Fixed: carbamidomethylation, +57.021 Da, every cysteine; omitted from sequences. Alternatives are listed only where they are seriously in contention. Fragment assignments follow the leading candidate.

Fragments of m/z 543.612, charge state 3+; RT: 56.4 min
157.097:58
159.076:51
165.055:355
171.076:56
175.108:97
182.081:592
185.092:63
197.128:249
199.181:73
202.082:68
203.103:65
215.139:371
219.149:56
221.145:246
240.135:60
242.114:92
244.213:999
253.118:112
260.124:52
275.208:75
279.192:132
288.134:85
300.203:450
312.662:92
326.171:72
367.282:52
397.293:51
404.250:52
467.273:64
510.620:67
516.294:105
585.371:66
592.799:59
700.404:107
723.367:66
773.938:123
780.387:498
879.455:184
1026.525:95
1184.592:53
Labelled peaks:
* 275.208 = y2
* 404.250 = y3
* 723.367 = y6
* 780.387 = y7
* 879.455 = y8
* 1026.525 = y9
* 1184.592 = y11
* 592.799 = y11^2
* 326.171 = b3-18
* 215.139 = a2
* 242.114 = TTG-18 internal
* 260.124 = TTG internal
Top candidate: EITTGTFVGGFDEKK
Estimated probability: 99%
PTMs: none
Bond coverage: 7 of 14
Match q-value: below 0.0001
Order not fixed by the main ion series: E1-T4, G5-T6, G10-D12

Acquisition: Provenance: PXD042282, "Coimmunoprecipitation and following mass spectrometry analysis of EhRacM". The sample was sourced from Entamoeba histolytica HM-1:IMSS. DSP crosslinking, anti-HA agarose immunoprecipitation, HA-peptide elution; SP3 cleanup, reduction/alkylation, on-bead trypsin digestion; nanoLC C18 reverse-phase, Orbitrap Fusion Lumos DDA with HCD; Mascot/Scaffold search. Proteins were digested with trypsin. Spectra from Orbitrap Fusion Lumos.